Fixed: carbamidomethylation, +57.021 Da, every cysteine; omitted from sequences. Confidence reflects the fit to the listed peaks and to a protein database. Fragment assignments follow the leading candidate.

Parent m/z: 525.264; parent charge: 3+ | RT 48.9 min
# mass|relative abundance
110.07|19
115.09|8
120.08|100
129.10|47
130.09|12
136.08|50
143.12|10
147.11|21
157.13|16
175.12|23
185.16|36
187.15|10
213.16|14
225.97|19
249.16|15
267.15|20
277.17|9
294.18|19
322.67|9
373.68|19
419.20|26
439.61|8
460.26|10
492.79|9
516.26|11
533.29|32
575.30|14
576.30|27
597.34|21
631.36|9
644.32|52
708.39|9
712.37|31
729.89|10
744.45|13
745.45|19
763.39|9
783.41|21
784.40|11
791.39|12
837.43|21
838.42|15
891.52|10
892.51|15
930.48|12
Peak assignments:
y1 147.11
y2 294.18
y5 597.34
y6 712.37
y7 783.41
y8 930.48
b3 419.20
b4 516.26
b5 644.32
b5++ 322.67
b6 791.39
y1-H2O 129.10
y1-NH3 130.09
a6 763.39
Imm-F 120.08
Peptide: FRDPQFADGFVFK (high, 99%)
PTMs: none | Monoisotopic mass: 1572.7725 Da | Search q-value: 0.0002 | Precursor neutral mass: 1572.770 Da | Order taken from the database: F1-D3, G9-V11

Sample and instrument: Sample source (organism): Scophthalmus maximus. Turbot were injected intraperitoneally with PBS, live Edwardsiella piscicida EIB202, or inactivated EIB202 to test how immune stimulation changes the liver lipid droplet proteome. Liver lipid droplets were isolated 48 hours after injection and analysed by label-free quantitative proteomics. The sample: material: liver lipid droplets; time: 48 hours post-injection; treatment: PBS injection (control). Digest: trypsin. Acquisition: HCD on Q Exactive HF.